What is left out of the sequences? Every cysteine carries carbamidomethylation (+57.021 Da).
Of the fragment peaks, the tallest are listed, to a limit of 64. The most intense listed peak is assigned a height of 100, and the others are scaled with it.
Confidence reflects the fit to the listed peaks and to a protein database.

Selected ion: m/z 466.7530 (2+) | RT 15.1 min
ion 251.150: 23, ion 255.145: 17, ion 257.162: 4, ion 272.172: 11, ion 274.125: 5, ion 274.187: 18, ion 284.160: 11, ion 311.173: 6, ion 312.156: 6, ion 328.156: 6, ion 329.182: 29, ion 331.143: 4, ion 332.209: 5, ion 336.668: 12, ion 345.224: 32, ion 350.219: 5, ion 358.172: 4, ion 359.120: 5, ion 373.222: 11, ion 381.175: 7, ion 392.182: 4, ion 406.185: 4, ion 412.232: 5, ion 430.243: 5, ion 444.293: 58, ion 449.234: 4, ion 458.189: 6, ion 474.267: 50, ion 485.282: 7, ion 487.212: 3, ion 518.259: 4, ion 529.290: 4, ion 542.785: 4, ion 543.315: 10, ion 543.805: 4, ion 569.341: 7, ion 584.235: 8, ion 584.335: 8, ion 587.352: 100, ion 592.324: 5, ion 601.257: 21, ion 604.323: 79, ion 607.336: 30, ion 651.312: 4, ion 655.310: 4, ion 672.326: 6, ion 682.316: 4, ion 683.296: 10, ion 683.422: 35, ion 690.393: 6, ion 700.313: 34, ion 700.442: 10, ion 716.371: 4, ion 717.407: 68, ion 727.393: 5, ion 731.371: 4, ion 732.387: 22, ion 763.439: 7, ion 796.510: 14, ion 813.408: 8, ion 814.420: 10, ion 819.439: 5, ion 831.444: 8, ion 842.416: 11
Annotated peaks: 274.187 y_2+ +VR; 345.224 y_3+ +A; 444.293 y_4+ +V; 604.323 y_5+ +C; 717.407 y_6+ +L; 831.444 y_7+ +N; 329.182 b_3+ +TNL; 257.162 y_2-NH3+; 814.420 y_7-NH3+; 311.173 b_3-H2O+; 312.156 b_3-NH3+; 331.143 internal CVA
Top hit: TNLCVAVR, probability 0.99
Mods: only the fixed ones
Chemical formula: C38H69N13O12S
Monoisotopic mass: 931.4909 Da
Mass error: +0.5 ppm
Share of listed intensity explained: 35%
Backbone bonds with an ion: 6 of 7
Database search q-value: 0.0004
Measured neutral mass: 931.491 Da

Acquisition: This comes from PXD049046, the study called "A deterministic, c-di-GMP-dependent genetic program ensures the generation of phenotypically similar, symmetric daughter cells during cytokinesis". Organism of origin: Myxococcus xanthus. The sample was digested using trypsin. MS/MS on Orbitrap Exploris 480, fragmentation by HCD.